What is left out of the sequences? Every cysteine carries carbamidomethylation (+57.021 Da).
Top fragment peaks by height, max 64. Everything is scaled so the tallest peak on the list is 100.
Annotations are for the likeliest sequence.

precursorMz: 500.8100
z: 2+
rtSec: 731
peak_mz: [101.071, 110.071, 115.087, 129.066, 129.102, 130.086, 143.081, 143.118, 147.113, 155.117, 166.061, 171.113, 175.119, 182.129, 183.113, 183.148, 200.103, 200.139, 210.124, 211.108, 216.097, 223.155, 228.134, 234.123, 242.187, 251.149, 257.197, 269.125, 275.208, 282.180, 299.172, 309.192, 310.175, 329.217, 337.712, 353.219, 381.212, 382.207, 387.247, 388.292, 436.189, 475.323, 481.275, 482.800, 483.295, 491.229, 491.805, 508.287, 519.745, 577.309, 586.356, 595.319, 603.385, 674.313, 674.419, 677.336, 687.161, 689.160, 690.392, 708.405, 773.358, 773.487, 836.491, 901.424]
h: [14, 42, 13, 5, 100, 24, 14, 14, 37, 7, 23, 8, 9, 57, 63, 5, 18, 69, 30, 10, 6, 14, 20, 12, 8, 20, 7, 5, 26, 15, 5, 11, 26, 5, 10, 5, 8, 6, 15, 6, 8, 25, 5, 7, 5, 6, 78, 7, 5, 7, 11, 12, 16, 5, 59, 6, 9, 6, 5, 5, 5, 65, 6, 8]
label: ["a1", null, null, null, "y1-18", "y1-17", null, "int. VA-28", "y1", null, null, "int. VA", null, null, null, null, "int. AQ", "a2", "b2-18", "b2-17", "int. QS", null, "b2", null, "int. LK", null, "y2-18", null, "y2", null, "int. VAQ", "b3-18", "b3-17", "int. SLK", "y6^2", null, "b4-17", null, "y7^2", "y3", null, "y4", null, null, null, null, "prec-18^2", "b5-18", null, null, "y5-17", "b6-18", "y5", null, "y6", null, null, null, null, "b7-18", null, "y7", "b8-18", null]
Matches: {"QVVAQSLKK": "99%"}
PTMs: none
Chemical formula: C44H81N13O13
Calculated mass: 999.6077 Da
Precursor error: -2.2 ppm
Matched intensity: 65%
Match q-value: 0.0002

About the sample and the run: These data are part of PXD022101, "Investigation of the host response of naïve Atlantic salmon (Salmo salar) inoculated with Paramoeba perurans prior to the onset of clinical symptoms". The sample was taken from Salmo salar. Recorded for this sample: material: blood serum. Proteins were proteolysed with trypsin. How were the spectra acquired? On Q Exactive, using HCD.